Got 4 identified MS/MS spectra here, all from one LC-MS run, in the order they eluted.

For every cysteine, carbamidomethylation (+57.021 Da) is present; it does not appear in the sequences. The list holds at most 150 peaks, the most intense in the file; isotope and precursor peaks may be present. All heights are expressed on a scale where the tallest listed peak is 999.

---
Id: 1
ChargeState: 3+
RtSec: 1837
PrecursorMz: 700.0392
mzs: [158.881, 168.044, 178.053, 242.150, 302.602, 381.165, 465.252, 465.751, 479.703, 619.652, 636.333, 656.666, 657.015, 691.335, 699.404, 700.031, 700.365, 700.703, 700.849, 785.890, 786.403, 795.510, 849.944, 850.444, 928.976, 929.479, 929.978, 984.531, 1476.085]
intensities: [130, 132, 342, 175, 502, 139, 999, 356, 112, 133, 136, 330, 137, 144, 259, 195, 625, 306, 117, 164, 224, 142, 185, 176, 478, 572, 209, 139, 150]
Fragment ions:
465.252: y8++
636.333: y11++ +QVD
785.890: y14++ +GEI
849.944: y15++ +K
928.976: y17++ +GT
619.652: y17+++
242.150: b2 +IQ
465.751: y8++ M+1
850.444: y15++ M+1
929.479: y17++ M+1
929.978: y17++ M+2
Proposed sequence: IQGTKGEIQVDGPAFRPER
Confidence in the match: good, 90%
Mods: none
Precursor neutral mass: 2097.096 Da

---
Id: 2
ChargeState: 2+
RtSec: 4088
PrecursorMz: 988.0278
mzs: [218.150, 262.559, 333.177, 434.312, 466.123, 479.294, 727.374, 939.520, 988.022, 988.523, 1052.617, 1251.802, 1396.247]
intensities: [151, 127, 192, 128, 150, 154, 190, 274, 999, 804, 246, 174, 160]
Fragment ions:
218.150: y2 +AK
333.177: y3 +D
727.374: b7
939.520: b9 +VI
1052.617: b10 +I
988.022: precursor++
988.523: precursor++ M+1
Proposed sequence: LRDAGVDVIIGEASFVDAK
Confidence in the match: good, 90%
Mods: none
Precursor neutral mass: 1974.041 Da

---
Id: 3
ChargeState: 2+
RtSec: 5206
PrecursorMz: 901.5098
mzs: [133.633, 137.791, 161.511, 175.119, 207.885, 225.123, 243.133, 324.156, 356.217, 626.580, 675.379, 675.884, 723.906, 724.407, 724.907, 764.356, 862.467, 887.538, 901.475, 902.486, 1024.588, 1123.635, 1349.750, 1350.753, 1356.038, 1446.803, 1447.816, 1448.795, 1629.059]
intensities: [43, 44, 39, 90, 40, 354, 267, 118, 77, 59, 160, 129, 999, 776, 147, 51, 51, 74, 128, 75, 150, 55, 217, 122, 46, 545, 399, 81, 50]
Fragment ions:
175.119: y1 +R
1024.588: y9
1349.750: y12 +PEV
675.379: y12++
1446.803: y13 +P
723.906: y13++
243.133: b2 +(ac)-SL
356.217: b3 +L
225.123: b2-H2O
324.156: PPE internal
675.884: y12++ M+1
724.407: y13++ M+1
724.907: y13++ M+2
1350.753: y12 M+1
1447.816: y13 M+1
Proposed sequence: (ac)-SLLPPEVHSALSQLLR
Confidence in the match: good, 90%
Mods: acetylation on the N-terminus
Precursor neutral mass: 1801.005 Da

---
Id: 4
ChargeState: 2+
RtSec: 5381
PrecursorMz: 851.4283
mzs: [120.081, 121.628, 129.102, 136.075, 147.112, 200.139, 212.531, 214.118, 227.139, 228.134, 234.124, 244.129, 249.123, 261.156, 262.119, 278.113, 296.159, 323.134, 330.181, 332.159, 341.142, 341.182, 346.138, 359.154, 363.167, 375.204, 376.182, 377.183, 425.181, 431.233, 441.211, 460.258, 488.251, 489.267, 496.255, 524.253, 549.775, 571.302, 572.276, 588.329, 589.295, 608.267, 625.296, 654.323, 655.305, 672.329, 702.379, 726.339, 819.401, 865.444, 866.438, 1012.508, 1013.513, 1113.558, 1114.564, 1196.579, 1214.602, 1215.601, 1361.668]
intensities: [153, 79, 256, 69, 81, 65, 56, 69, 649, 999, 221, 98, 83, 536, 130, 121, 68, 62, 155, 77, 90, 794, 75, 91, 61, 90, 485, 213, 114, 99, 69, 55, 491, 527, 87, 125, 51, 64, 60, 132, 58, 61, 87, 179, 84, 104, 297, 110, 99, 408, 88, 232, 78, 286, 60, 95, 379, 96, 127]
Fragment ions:
147.112: y1 +K
261.156: y2 +N
376.182: y3 +D
489.267: y4 +I
588.329: y5 +V
702.379: y6 +N
865.444: y7 +Y
1012.508: y8 +F
1113.558: y9 +T
1214.602: y10 +T
1361.668: y11 +F
227.139: b2 +(ac)-AL
341.182: b3 +N
488.251: b4 +F
589.295: b5 +T
129.102: y1-H2O
244.129: y2-NH3
359.154: y3-NH3
571.302: y5-NH3
572.276: b5-NH3
672.329: b6-H2O
819.401: b7-H2O
460.258: a4
200.139: LN-CO internal
214.118: NV internal
228.134: LN internal
234.124: NF-CO internal
249.123: FT internal
262.119: NF internal
278.113: YN internal
363.167: NFT internal
375.204: LNF internal
377.183: YNV internal
425.181: FYN internal
524.253: FYNV internal
120.081: imm. F
136.075: imm. Y
1013.513: y8 M+1
1114.564: y9 M+1
1215.601: y10 M+1
Proposed sequence: (ac)-ALNFTTFYNVIDNK
Confidence in the match: firm, 99%
Mods: acetylation on the N-terminus
Precursor neutral mass: 1700.842 Da

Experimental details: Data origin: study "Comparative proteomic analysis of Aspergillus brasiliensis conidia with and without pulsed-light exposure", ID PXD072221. Taxonomy: Aspergillus brasiliensis CBS 101740. Recorded for this sample: strain: CBS 101740; material: conidia; treatment: untreated control; dose: 0 J/cm2. Digest: trypsin. The instrument was Q Exactive HF.